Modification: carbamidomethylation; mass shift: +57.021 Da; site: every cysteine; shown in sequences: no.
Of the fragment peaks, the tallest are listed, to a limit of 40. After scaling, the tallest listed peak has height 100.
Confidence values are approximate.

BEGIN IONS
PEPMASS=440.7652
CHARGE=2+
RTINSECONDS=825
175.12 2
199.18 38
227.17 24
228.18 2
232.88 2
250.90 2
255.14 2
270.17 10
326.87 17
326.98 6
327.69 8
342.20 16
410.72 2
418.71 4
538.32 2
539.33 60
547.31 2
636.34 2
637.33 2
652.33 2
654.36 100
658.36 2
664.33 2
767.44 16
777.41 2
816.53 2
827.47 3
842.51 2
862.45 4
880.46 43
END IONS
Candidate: IIDPVAPR
Certainty: very strong
Mods: none
Molecular formula: C40H69N11O11
Mass error: -2.2 ppm
Precursor neutral mass: 879.516 Da
Peak identities: 175.12 = y1 | 539.33 = y5 | 270.17 = y5^2 | 654.36 = y6 | 327.69 = y6^2 | 767.44 = y7 | 227.17 = b2 | 342.20 = b3 | 538.32 = b5 | 636.34 = y6-H2O | 637.33 = y6-NH3 | 199.18 = a2

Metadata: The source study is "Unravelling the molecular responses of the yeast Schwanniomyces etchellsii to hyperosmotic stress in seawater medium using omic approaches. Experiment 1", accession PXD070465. Schwanniomyces etchellsii was grown in freshwater-based (YPD) or seawater-based (SW-YPD) medium and sampled at different growth stages. Proteomes were compared to find molecular features behind its halotolerance. Sample conditions: organism: Schwanniomyces etchellsii; strain: CECT 11406; material: yeast cells. The enzyme used for digestion was trypsin. Analysis was carried out on TripleTOF 6600+.